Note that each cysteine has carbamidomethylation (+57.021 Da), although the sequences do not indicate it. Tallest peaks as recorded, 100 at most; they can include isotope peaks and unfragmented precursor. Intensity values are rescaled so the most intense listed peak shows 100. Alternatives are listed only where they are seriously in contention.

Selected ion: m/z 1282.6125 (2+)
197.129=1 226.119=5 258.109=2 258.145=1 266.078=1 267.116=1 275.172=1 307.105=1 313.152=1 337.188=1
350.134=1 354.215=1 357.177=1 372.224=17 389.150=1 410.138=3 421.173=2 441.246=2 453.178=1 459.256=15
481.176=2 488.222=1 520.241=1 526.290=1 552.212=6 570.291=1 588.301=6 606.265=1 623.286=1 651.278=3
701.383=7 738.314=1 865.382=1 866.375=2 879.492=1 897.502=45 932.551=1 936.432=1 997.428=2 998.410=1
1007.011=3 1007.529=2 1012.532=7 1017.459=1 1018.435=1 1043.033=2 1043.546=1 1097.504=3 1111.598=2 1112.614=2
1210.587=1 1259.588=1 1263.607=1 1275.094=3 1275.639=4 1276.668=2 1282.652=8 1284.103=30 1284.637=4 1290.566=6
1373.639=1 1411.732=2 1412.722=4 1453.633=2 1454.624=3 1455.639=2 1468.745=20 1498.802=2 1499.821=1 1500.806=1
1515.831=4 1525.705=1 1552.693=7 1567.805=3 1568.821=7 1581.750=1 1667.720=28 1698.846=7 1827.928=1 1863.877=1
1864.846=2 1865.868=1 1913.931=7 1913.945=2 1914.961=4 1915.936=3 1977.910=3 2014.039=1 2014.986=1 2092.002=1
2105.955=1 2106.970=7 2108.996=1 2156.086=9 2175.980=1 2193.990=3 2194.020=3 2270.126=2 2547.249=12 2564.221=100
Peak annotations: y2 = 275.172, y3 = 372.224, y4 = 459.256, y5 = 588.301, y6 = 701.383, y8 = 897.502, y9 = 1012.532, y10 = 1111.598, y12 = 1411.732, y13 = 1468.745, y14 = 1567.805, y15 = 1698.846, y17 = 1913.945, y18^2 = 1007.011, y21 = 2270.126, b3 = 410.138, b4 = 481.176, b5 = 552.212, b6 = 651.278, b7 = 738.314, b8 = 866.375, b12 = 1290.566, b13 = 1453.633, b14 = 1552.693, b15 = 1667.720, b19 = 2105.955, y2-NH3 = 258.145, y3-H2O = 354.215, y4-H2O = 441.246, y5-H2O = 570.291, y8-H2O = 879.492, b20-NH3 = 2175.980, a2 = 267.116, a4 = 453.178, a6 = 623.286, parent = 2564.221, PV internal = 197.129, PQ internal = 226.119, DAA internal = 258.109, SPQ internal = 313.152, YDA internal = 350.134, DAAV internal = 357.177, YDAA internal = 421.173, PVLES internal = 526.290, b13 isotope = 1454.624, b13 2nd isotope = 1455.639, y17 isotope = 1914.961
Assignment: MYDAAVSQMVGHYVDPVLESPQK
Reliability: almost certain
Mods: none
Chemical formula: C113H174N28O36S2
Calculated monoisotopic mass: 2563.2087 Da
Matched intensity: 68%
Cleavages seen: 19 of 22
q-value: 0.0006
Species: Nematostella vectensis
Observed mass: 2563.210 Da
Order not shown by the fragments: M1-Y2, P16-V17, Q22-K23

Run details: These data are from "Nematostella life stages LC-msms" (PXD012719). Species sampled: Nematostella vectensis. Enzyme used for proteolysis: trypsin. Measurements were performed with Q Exactive as the instrument. Note that fragments of known charge are reported as if singly charged.